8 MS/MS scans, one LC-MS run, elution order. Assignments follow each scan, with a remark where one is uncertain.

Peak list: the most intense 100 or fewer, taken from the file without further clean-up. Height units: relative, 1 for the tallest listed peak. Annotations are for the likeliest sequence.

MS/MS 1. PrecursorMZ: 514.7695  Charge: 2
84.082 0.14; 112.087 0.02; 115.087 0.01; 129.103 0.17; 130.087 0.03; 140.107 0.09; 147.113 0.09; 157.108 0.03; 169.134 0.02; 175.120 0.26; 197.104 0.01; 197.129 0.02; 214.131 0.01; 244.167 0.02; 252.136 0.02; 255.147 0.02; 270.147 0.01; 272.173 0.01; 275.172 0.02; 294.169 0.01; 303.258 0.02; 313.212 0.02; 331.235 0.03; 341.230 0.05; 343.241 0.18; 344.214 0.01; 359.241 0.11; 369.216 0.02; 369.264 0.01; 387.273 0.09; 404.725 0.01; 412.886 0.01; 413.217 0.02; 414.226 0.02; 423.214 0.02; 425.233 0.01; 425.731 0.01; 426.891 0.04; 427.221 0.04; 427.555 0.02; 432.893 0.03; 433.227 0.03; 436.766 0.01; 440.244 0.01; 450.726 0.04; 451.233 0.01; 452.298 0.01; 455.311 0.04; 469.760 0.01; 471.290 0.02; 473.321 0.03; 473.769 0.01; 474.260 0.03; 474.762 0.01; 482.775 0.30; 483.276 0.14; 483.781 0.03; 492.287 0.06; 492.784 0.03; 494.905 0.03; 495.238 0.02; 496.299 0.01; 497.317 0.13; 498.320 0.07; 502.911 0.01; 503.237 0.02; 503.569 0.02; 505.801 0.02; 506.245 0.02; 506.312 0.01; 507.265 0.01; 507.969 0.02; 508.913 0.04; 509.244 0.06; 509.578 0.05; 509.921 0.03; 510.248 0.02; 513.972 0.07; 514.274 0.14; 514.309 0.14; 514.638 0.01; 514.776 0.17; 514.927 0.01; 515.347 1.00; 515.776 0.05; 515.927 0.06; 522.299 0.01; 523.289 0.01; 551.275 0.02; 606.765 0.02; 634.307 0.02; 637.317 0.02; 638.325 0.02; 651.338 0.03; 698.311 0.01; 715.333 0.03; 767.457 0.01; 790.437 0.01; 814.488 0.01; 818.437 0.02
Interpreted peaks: no ion series assigned
Matches: no confident match
Measured neutral mass: 1027.524 Da

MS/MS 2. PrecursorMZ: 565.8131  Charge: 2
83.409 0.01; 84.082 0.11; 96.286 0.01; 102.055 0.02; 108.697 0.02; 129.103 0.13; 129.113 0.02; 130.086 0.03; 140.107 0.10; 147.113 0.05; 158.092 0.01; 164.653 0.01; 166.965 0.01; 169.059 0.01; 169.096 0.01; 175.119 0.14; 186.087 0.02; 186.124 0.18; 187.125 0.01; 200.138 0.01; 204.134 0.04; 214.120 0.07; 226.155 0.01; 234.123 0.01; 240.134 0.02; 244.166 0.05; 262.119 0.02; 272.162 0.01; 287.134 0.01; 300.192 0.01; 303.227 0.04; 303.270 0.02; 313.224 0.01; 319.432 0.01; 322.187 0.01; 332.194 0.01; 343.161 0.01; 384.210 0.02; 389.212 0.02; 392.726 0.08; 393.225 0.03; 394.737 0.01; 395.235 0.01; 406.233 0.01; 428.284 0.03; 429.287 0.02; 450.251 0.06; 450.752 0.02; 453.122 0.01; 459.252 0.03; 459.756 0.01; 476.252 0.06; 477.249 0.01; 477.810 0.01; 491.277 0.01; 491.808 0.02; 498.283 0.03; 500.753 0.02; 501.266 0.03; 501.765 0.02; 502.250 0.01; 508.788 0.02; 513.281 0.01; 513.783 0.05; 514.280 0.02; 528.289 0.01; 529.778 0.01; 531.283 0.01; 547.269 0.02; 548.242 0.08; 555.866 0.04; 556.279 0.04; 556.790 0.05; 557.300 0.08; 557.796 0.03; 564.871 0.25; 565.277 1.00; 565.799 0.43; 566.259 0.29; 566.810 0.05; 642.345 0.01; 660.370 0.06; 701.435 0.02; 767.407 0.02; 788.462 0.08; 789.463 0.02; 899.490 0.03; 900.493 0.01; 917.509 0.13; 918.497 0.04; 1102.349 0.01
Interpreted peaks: 186.124 [a2], 917.509 [y9], 129.103 [y1-H2O], 84.082 [imm(K-NH3)], 557.300 [precursor-NH3 2+], 788.462 [y8], 214.120 [b2], 476.252 [y6], 660.370 [y7], 450.251 [y9-H2O 2+], 147.113 [y1], 204.134 [y2], 459.252 [y9 2+], 130.086 [y1-NH3], 899.490 [y9-H2O], 389.212 [y5], 789.463 [y8 M+1], 186.087 [int. GGA], 508.788 [y10 2+], 450.752 [y9-H2O 2+ M+1], 102.055 [imm(E)], 343.161 [b3], 642.345 [y7-H2O], 394.737 [y8 2+], 900.493 [y9-H2O M+1], 459.756 [y9 2+ M+1], 395.235 [y8 2+ M+1], 332.194 [y4], 187.125 [a2 M+1]
Matches:
* NVEKK[Propionyl]SGGAGK - fairly confident, 90%
Mods: propionylation on K5 | Calculated mass: 1129.6091 Da | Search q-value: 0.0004 | Species: Homo sapiens | Measured neutral mass: 1129.612 Da | Order taken from the database: G8-A9

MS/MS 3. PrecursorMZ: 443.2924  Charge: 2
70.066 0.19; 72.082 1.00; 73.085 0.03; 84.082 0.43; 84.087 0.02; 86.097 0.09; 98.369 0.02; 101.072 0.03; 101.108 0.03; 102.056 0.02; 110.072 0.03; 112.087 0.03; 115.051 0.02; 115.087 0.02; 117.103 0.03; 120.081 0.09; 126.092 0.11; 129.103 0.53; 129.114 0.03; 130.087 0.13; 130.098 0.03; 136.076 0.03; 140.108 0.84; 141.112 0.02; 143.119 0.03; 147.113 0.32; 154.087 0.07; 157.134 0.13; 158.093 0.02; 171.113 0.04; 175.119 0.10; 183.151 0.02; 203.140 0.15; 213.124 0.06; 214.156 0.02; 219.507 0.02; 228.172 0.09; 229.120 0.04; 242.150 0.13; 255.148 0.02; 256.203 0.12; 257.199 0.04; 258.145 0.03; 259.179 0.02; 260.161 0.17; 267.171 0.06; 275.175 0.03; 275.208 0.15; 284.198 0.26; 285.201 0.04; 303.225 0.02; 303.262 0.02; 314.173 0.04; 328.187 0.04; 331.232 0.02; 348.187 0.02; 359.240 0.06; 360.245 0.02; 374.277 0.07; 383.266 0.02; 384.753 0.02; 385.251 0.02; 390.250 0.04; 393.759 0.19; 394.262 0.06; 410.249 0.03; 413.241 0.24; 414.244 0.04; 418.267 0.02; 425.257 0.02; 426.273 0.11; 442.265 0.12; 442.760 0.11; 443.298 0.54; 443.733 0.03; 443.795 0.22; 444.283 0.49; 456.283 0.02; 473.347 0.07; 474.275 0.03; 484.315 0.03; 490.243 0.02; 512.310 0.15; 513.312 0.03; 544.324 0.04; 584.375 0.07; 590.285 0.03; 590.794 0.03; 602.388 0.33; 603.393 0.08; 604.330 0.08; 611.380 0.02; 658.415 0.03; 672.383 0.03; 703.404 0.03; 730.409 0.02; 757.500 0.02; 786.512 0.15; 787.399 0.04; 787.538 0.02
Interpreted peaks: 72.082 [imm(V)], 129.103 [y1-H2O], 84.082 [imm(K-NH3)], 602.388 [y5], 147.113 [y1], 284.198 [b2], 413.241 [b3], 393.759 [y6 2+], 786.512 [y6], 275.208 [y2], 512.310 [b4], 130.087 [y1-NH3], 256.203 [a2], 228.172 [int. VK], 603.393 [y5 M+1], 473.347 [y4], 584.375 [y5-H2O], 374.277 [y3], 394.262 [y6 2+ M+1], 267.171 [b2-NH3], 414.244 [b3 M+1], 314.173 [int. K[Propionyl]E], 229.120 [int. EV], 328.187 [int. EVV], 257.199 [y2-H2O], 285.201 [b2 M+1], 484.315 [a4], 513.312 [b4 M+1], 73.085 [imm(V) M+1], 101.108 [imm(K)], 384.753 [y6-H2O 2+], 385.251 [y6-H2O 2+ M+1], 456.283 [int. EVVK], 102.056 [imm(E)], 611.380 [b5]
Matches:
* VK[Propionyl]EVVKK - fairly confident, 90%
Mods: propionylation on K2 | Calculated mass: 884.5695 Da | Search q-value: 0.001 | Measured neutral mass: 884.570 Da | Order taken from the database: none

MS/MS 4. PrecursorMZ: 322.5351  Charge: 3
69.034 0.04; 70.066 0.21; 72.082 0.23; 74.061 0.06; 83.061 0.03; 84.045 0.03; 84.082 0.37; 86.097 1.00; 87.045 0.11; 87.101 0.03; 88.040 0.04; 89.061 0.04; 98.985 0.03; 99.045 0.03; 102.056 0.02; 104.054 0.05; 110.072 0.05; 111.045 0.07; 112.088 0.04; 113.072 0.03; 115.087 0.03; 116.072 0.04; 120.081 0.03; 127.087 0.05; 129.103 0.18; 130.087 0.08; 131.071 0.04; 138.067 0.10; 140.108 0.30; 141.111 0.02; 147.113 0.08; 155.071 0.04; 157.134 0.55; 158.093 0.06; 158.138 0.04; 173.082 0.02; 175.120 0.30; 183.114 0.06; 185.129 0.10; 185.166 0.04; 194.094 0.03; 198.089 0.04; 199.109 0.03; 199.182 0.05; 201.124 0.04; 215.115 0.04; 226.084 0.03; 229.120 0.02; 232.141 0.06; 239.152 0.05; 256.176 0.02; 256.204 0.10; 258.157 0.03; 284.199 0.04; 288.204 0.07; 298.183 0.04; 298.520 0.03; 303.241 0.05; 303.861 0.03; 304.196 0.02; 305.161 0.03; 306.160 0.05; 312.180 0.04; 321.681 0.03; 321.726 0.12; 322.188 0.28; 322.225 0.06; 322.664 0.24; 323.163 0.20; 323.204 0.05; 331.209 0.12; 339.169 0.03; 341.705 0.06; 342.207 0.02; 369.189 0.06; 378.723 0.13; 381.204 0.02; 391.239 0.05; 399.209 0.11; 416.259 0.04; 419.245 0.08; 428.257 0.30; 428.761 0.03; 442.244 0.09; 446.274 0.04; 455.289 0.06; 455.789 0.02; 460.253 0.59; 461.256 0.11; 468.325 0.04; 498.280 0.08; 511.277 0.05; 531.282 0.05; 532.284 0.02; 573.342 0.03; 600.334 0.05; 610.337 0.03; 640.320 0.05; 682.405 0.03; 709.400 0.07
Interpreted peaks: 157.134 [a1], 175.120 [y1], 72.082 [imm(V)], 399.209 [y3], 256.204 [a2], 498.280 [y4], 341.705 [y5 2+], 158.093 [y1-NH3], 391.239 [y6 2+], 110.072 [imm(H)], 284.199 [b2], 312.180 [y2], 158.138 [a1 M+1], 468.325 [b3], 112.088 [imm(R-NH3)], 682.405 [y5], 381.204 [y3-H2O], 342.207 [y5 2+ M+1]
Matches:
* K[Propionyl]VK[Propionyl]VSHR - leaning, 70%
Measured neutral mass: 964.583 Da

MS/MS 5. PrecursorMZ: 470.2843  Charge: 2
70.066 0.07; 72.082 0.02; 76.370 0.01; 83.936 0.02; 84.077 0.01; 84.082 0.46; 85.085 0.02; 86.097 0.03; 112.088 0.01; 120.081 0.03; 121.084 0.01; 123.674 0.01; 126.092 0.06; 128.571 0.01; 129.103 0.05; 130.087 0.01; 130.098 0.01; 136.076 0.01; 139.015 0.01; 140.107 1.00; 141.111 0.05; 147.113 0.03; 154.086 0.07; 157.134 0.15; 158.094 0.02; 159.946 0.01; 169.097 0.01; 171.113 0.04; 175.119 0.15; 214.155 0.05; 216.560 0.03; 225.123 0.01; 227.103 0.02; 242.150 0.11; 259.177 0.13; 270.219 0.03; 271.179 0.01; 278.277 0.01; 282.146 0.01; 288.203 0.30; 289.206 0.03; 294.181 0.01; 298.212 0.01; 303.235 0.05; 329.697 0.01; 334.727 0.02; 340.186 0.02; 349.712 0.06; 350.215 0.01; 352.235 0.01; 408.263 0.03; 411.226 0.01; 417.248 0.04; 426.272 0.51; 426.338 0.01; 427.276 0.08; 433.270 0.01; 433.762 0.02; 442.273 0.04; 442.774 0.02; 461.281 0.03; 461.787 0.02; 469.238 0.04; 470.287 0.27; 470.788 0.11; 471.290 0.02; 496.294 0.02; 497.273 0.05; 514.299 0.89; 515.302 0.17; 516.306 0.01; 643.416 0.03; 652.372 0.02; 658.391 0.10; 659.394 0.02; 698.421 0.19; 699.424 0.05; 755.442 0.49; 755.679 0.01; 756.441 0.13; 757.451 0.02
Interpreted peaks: 514.299 [y4], 426.272 [b3], 755.442 [y6], 288.203 [y2], 470.287 [precursor 2+], 698.421 [y5], 515.302 [y4 M+1], 175.119 [y1], 157.134 [a1], 756.441 [y6 M+1], 242.150 [b2], 470.788 [precursor 2+ M+1], 427.276 [b3 M+1], 70.066 [imm(P)], 349.712 [y5 2+], 699.424 [y5 M+1], 497.273 [y4-NH3], 214.155 [a2], 417.248 [y3], 408.263 [b3-H2O], 461.281 [precursor-H2O 2+], 86.097 [imm(L/I)], 289.206 [y2 M+1], 652.372 [b5], 227.103 [int. PE], 158.094 [y1-NH3], 471.290 [precursor 2+ M+2], 757.451 [y6 M+2], 461.787 [precursor-H2O 2+ M+1], 340.186 [int. PEL], 496.294 [y4-H2O], 516.306 [y4 M+2], 350.215 [y5 2+ M+1], 411.226 [int. K[Propionyl]PE], 225.123 [b2-NH3], 112.088 [imm(R-NH3)], 271.179 [y2-NH3]
Matches:
* K[Propionyl]GK[Propionyl]PELR - tentative, 60%
* [Propionyl]-KGK[Propionyl]PELR - doubtful, 30%
Too few site-determining ions to place the modification firmly.
Species: Homo sapiens | Measured neutral mass: 938.554 Da

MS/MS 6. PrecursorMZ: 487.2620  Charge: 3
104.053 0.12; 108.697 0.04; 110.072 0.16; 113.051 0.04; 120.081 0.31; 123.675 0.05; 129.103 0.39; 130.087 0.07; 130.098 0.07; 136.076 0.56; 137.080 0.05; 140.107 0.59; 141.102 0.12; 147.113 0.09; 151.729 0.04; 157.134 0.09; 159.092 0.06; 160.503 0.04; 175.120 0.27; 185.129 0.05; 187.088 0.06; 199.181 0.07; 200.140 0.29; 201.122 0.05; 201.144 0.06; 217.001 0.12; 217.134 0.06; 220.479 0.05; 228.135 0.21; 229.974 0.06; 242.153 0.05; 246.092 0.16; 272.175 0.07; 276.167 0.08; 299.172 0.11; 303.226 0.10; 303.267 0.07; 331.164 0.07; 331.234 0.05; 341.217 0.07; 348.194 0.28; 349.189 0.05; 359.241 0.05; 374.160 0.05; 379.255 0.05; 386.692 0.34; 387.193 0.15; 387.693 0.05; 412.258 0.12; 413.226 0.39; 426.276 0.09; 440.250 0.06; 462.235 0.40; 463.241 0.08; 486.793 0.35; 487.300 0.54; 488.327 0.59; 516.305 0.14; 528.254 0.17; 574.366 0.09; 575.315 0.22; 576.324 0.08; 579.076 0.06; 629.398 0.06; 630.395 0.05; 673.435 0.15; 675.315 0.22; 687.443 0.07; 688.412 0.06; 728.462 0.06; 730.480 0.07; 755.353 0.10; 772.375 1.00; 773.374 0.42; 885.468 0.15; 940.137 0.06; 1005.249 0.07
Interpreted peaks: 772.375 [y6], 136.076 [imm(Y)], 773.374 [y6 M+1], 462.235 [b3], 413.226 [y3], 386.692 [y6 2+], 120.081 [imm(F)], 200.140 [int. NI-CO], 348.194 [b2], 175.120 [y1], 675.315 [y5], 575.315 [b4], 228.135 [int. NI], 528.254 [y4], 110.072 [imm(H)], 387.193 [y6 2+ M+1], 885.468 [y7], 412.258 [int. K[Propionyl]NI], 299.172 [int. K[Propionyl]N], 755.353 [y6-NH3], 276.167 [y2], 463.241 [b3 M+1], 341.217 [int. NIL], 331.164 [b2-NH3], 688.412 [b5], 201.144 [int. NI-CO M+1], 387.693 [y6 2+ M+2], 137.080 [imm(Y) M+1]
Matches:
* YK[Propionyl]NILPFDHTR - fairly confident, 90%
Mods: propionylation on K2 | Calculated mass: 1458.7619 Da | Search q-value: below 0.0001 | Species: Homo sapiens | Measured neutral mass: 1458.764 Da | Order taken from the database: Y1-K2

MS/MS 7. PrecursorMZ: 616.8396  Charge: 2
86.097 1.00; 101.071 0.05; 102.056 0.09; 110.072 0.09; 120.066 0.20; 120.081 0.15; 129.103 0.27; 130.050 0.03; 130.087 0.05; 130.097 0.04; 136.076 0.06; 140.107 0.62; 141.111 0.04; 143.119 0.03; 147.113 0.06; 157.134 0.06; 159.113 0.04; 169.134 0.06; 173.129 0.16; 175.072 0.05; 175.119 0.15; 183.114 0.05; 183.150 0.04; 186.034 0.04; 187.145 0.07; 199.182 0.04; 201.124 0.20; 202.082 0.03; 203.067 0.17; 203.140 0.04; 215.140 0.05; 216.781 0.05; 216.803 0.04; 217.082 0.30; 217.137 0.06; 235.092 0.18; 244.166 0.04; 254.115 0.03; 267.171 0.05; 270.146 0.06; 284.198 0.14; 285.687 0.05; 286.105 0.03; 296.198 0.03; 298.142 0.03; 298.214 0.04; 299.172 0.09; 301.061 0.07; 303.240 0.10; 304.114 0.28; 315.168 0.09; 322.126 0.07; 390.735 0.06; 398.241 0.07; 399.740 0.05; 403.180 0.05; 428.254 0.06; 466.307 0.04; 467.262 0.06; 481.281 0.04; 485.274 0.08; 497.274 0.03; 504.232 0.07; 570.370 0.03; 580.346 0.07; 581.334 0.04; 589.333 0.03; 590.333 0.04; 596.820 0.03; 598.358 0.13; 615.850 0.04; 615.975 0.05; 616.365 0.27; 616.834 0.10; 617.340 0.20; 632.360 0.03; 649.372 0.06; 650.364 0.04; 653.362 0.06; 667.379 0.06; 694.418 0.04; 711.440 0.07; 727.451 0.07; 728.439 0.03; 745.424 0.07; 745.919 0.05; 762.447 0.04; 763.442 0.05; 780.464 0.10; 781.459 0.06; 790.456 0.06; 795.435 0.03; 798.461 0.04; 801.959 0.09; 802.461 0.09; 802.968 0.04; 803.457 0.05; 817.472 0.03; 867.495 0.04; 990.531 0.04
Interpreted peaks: 86.097 [imm(L/I)], 217.082 [y2-H2O], 304.114 [y3-H2O], 120.066 [y1], 235.092 [y2], 284.198 [b2], 598.358 [b5], 780.464 [b7-H2O], 102.056 [y1-H2O], 315.168 [int. NSL], 485.274 [b4], 322.126 [y3], 504.232 [y5-H2O], 580.346 [b5-H2O], 398.241 [b3], 711.440 [b6], 390.735 [b7-H2O 2+], 428.254 [int. NSLL], 467.262 [b4-H2O], 399.740 [b7 2+], 403.180 [int. SLSD], 267.171 [b2-NH3], 694.418 [b6-NH3], 581.334 [b5-NH3]
Matches:
* VK[Propionyl]NSLLSLSDT - fairly confident, 90%
Mods: propionylation on K2 | Calculated mass: 1231.6660 Da | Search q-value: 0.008 | Species: Homo sapiens | Measured neutral mass: 1231.665 Da | Order taken from the database: V1-K2

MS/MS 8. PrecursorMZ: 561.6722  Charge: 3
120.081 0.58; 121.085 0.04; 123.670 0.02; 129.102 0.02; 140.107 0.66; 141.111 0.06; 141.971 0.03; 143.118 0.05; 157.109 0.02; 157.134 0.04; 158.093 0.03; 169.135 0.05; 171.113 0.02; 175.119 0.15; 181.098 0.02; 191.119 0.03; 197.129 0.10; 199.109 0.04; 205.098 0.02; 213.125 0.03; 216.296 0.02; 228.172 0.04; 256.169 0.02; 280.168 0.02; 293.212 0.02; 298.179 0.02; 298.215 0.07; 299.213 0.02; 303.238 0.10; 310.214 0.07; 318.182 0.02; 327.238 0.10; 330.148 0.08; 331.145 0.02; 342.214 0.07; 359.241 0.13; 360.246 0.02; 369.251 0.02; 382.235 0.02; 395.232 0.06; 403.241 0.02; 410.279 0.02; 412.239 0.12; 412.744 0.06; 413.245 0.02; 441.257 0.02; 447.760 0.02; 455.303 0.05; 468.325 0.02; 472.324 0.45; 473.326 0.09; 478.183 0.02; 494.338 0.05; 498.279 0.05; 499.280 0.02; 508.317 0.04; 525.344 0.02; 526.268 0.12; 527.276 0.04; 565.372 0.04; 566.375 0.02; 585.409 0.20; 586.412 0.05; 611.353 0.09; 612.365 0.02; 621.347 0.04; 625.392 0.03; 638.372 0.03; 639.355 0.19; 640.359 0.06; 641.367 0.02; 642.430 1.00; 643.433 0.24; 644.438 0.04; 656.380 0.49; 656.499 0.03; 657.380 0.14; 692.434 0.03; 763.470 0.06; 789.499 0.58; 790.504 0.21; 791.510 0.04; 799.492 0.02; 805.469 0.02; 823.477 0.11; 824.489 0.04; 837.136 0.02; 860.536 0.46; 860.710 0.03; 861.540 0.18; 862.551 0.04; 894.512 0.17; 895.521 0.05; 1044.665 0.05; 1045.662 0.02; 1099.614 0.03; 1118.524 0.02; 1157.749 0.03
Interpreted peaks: 642.430 [y5], 789.499 [y6], 120.081 [imm(F)], 860.536 [y7], 472.324 [y3], 643.433 [y5 M+1], 790.504 [y6 M+1], 585.409 [y4], 639.355 [b6], 861.540 [y7 M+1], 894.512 [b8], 175.119 [y1], 359.241 [y2], 526.268 [b5], 412.239 [b7 2+], 823.477 [b7], 197.129 [int. PV], 473.326 [y3 M+1], 330.148 [b3], 342.214 [y2-NH3], 298.215 [int. IK[Propionyl]], 310.214 [int. PVI], 395.232 [int. PTPV], 640.359 [b6 M+1], 412.744 [b7 2+ M+1], 586.412 [y4 M+1], 895.521 [b8 M+1], 169.135 [int. PV-CO], 455.303 [y3-NH3], 1044.665 [y8], 494.338 [int. PVIK[Propionyl]], 143.118 [int. GI-CO], 498.279 [a5], 644.438 [y5 M+2], 121.085 [imm(F) M+1], 199.109 [int. PT], 791.510 [y6 M+2], 527.276 [b5 M+1], 565.372 [int. PVIK[Propionyl]A], 621.347 [b6-H2O], 508.317 [int. PTPVI], 692.434 [int. PTPVIK[Propionyl]], 1157.749 [y9], 158.093 [y1-NH3], 280.168 [int. TPV-H2O], 1045.662 [y8 M+1], 360.246 [y2 M+1], 298.179 [int. TPV], 181.098 [int. PT-H2O], 566.375 [int. PVIK[Propionyl]A M+1], 369.251 [int. IK[Propionyl]A], 447.760 [b8 2+], 805.469 [b7-H2O], 205.098 [int. FG], 171.113 [int. GI], 641.367 [b6 M+2], 413.245 [b7 2+ M+2], 499.280 [a5 M+1], 318.182 [int. FGI], 403.241 [b7-H2O 2+], 157.109 [y1-H2O]
Matches:
* MPTPVIK[Propionyl]AFGILK[Propionyl]R - fairly confident, 90%
Mods: propionylation on K7 and propionylation on K13 | Calculated mass: 1681.9953 Da | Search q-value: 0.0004 | Species: Homo sapiens | Measured neutral mass: 1681.995 Da | Order taken from the database: M1-T3, P4-V5

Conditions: Sample: Homo sapiens. Protein digestion was performed with trypsin. The measurements used Q Exactive HF as the mass spectrometer and HCD for fragmentation.